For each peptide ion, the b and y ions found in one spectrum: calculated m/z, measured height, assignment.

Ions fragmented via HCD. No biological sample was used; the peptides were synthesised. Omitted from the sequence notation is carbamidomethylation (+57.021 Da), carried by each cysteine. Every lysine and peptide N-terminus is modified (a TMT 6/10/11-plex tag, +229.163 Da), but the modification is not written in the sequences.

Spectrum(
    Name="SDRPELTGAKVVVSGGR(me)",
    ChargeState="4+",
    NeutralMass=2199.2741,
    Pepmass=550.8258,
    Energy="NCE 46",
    masses=[189.135, 246.156, 294.669, 303.178, 317.202, 343.195, 344.211, 390.210, 407.716, 432.229, 464.258, 489.278, 505.296, 505.973, 514.782, 522.840, 538.319, 543.293, 558.359, 578.812, 586.869, 588.346, 590.358, 637.393, 652.382, 671.390, 687.415, 693.935, 757.441, 758.456, 806.975, 927.510, 1156.616],
    heights=[100, 7, 42, 23, 27, 6, 5, 60, 41, 84, 4, 74, 24, 6, 4, 12, 17, 42, 11, 13, 30, 90, 15, 38, 7, 13, 49, 14, 6, 8, 17, 7, 13],
    annotation=["y1", "y2", "b3 2+", "y3", "b1", "b4 2+", "y7 2+", "y4", "b5 2+", "b2", "b6 2+", "y5", "b10 3+", "y13 3+", "b7 2+", "y8 2+", "b11 3+", "b8 2+", "y9 2+", "b9 2+", "y10 2+", "y6", "y15 3+", "y11 2+", "b15 3+", "b16 3+", "y7", "y12 2+", "b10 2+", "y13 2+", "b11 2+", "b6", "b9"]
)

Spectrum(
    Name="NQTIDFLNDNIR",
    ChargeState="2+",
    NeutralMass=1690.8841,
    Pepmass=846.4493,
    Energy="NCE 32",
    masses=[175.119, 288.203, 344.213, 402.246, 472.272, 517.273, 573.319, 631.316, 686.403, 744.400, 801.430, 891.468, 948.499, 1006.495, 1061.583, 1119.579, 1175.626, 1220.627, 1290.653, 1348.686, 1404.696, 1517.780],
    heights=[39, 8, 30, 81, 28, 6, 28, 7, 22, 10, 100, 99, 30, 22, 18, 16, 8, 20, 29, 11, 12, 14],
    annotation=["y1", "y2", "b1", "y3", "b2", "y4", "b3", "y5", "b4", "y6", "b5", "y7", "b6", "y8", "b7", "y9", "b8", "y10", "b9", "y11", "b10", "b11"]
)

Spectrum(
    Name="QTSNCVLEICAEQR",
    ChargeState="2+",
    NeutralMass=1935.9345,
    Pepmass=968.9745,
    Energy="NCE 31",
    masses=[175.119, 303.178, 358.229, 459.276, 503.257, 546.308, 660.351, 663.288, 776.372, 820.382, 905.415, 919.451, 1018.499, 1032.535, 1161.577, 1274.661, 1277.598, 1391.641, 1434.692, 1478.673, 1579.720, 1634.772, 1762.830],
    heights=[57, 100, 87, 39, 14, 16, 33, 52, 65, 40, 43, 47, 48, 39, 99, 55, 17, 16, 13, 41, 75, 33, 12],
    annotation=["y1", "y2", "b1", "b2", "y4", "b3", "b4", "y5", "y6", "b5", "y7", "b6", "y8", "b7", "b8", "b9", "y10", "y11", "b10", "y12", "y13", "b12", "b13"]
)

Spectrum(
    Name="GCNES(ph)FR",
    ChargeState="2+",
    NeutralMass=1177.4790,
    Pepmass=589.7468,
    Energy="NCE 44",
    masses=[175.119, 287.192, 322.187, 447.222, 561.265, 690.308],
    heights=[100, 13, 23, 18, 35, 18],
    annotation=["y1", "b1", "y2", "b2", "b3", "b4"]
)

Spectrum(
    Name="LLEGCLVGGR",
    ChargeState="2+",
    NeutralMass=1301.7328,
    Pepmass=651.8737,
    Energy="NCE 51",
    masses=[175.119, 232.140, 289.162, 343.254, 388.230, 456.338, 501.314, 585.381, 642.402, 661.345, 718.366, 802.433, 847.409, 915.517, 960.493],
    heights=[61, 10, 21, 100, 15, 57, 9, 56, 45, 3, 17, 23, 4, 2, 4],
    annotation=["y1", "y2", "y3", "b1", "y4", "b2", "y5", "b3", "b4", "y6", "y7", "b5", "y8", "b6", "y9"]
)

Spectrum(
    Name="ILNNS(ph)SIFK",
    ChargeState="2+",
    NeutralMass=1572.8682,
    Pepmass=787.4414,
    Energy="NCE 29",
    masses=[343.254, 376.276, 456.338, 523.344, 570.381, 636.428, 684.424, 723.460, 890.459, 1004.502, 1051.539, 1198.607, 1231.629],
    heights=[98, 91, 57, 67, 35, 16, 31, 100, 10, 9, 18, 13, 32],
    annotation=["b1", "y1", "b2", "y2", "b3", "y3", "b4", "y4", "y5", "y6", "b7", "b8", "y8"]
)

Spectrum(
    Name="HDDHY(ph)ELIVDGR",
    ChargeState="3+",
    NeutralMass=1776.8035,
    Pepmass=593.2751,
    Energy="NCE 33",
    masses=[175.119, 232.140, 299.145, 347.167, 367.229, 367.675, 446.236, 482.256, 489.189, 553.711, 559.320, 591.271, 597.283, 610.253, 648.785, 666.795, 672.404, 716.329, 734.342, 773.842, 801.446, 1044.476],
    heights=[8, 80, 2, 11, 2, 42, 28, 21, 46, 100, 31, 17, 32, 75, 13, 10, 25, 3, 7, 16, 25, 14],
    annotation=["y1", "y2", "b3 2+", "y3", "b1", "b4 2+", "y4", "b2", "b5 2+", "b6 2+", "y5", "y9 2+", "b3", "b7 2+", "y10 2+", "b8 2+", "y6", "b9 2+", "b4", "b10 2+", "y7", "y8"]
)